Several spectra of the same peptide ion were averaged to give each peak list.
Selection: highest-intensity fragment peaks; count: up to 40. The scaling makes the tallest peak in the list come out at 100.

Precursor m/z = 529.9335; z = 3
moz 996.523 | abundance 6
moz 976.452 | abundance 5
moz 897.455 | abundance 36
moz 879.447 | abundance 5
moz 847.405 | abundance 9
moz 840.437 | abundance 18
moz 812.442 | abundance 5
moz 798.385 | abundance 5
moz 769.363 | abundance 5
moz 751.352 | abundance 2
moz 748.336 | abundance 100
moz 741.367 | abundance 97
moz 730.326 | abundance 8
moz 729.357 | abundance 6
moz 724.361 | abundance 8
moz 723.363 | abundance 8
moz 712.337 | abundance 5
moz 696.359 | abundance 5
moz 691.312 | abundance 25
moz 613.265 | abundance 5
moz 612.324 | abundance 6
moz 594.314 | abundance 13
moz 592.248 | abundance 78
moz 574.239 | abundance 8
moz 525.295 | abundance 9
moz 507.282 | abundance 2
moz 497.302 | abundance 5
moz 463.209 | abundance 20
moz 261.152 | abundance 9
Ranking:
- KPGEISEVGVESDGGK 99%
Formula: C66H110N18O27; Calculated monoisotopic mass: 1586.7788 Da; Bond coverage: 8 of 15; Order taken from the database: K1-I5, S12-D13, G14-K16
Peak assignments:
moz 996.523 | abundance 6 | assignment b10
moz 976.452 | abundance 5 | assignment y10
moz 897.455 | abundance 36 | assignment b9
moz 879.447 | abundance 5 | assignment b9-H2O
moz 847.405 | abundance 9 | assignment y9
moz 840.437 | abundance 18 | assignment b8
moz 812.442 | abundance 5 | assignment a8
moz 798.385 | abundance 5 | assignment n/a
moz 769.363 | abundance 5 | assignment n/a
moz 751.352 | abundance 2 | assignment n/a
moz 748.336 | abundance 100 | assignment y8
moz 741.367 | abundance 97 | assignment b7
moz 730.326 | abundance 8 | assignment n/a
moz 729.357 | abundance 6 | assignment n/a
moz 724.361 | abundance 8 | assignment n/a
moz 723.363 | abundance 8 | assignment b7-H2O
moz 712.337 | abundance 5 | assignment n/a
moz 696.359 | abundance 5 | assignment n/a
moz 691.312 | abundance 25 | assignment y7
moz 613.265 | abundance 5 | assignment PGEISE internal
moz 612.324 | abundance 6 | assignment b6
moz 594.314 | abundance 13 | assignment b6-H2O
moz 592.248 | abundance 78 | assignment y6
moz 574.239 | abundance 8 | assignment y6-H2O
moz 525.295 | abundance 9 | assignment b5
moz 507.282 | abundance 2 | assignment b5-H2O
moz 497.302 | abundance 5 | assignment a5
moz 463.209 | abundance 20 | assignment y5
moz 261.152 | abundance 9 | assignment y3

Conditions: The biological source of the sample is Zea mays. Fragmentation was done with CID.